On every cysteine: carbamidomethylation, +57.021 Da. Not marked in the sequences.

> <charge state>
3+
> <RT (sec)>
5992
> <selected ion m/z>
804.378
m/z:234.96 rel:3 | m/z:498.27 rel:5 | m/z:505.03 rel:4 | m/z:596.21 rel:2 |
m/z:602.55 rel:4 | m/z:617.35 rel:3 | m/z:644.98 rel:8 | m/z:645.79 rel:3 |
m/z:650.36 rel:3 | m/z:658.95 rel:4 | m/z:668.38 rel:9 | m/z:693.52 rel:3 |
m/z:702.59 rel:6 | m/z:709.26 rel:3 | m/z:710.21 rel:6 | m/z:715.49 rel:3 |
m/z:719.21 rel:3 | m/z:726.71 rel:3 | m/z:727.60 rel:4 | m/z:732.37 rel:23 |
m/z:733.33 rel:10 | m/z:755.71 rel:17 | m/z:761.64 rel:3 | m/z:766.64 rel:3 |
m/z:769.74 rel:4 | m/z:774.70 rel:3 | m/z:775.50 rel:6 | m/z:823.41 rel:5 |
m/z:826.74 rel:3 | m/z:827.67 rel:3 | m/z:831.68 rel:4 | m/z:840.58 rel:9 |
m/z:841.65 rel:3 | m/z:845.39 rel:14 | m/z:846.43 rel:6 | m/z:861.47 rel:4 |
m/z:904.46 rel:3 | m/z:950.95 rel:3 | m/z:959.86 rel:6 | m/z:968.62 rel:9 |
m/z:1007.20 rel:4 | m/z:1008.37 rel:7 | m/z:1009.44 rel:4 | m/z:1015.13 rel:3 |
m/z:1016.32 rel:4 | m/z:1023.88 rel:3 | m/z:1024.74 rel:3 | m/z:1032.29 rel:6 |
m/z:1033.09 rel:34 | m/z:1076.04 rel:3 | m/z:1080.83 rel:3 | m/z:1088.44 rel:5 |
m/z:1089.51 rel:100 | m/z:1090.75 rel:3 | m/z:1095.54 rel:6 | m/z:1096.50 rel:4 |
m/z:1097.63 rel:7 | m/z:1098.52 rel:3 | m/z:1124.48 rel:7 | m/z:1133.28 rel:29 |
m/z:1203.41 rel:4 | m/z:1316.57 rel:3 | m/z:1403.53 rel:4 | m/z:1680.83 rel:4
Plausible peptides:
- GCYLDIDHNDLSYIKQQLSE	0.99
Formula: C104H159N27O37S | Intensity explained: 50% | Bond coverage: 10 of 19 | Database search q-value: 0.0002 | Source protein: NAD-dependent malic enzyme (mae2, P40375) | Residues: 123-142 | Species: Schizosaccharomyces pombe
Assignments: 1089.51 = b18++; 732.37 = y6; 755.71 = b19+++; 845.39 = y7 or y14++; 733.33 = y6 iso1; 968.62 = b16++; 840.58 = b14++; 1097.63 = y18++; 1008.37 = y8; 1095.54 = y9; 1088.44 = b9; 1009.44 = y8 iso1; 658.95 = b11++; 1096.50 = y9 iso1; 1203.41 = b10; 1403.53 = b12; 234.96 = y2; 1316.57 = b11; 904.46 = b15++

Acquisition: Derived from Schizosaccharomyces pombe OY26. Experimental condition: strain: oy26; material: whole cell lysate; extract: in-gel digest with GluC. Proteins were subjected to digestion with Glu-C. The peptide ions were fragmented by CID; the mass spectrometer was LTQ Orbitrap Elite. The fragment scans are low resolution (about ±0.5 m/z).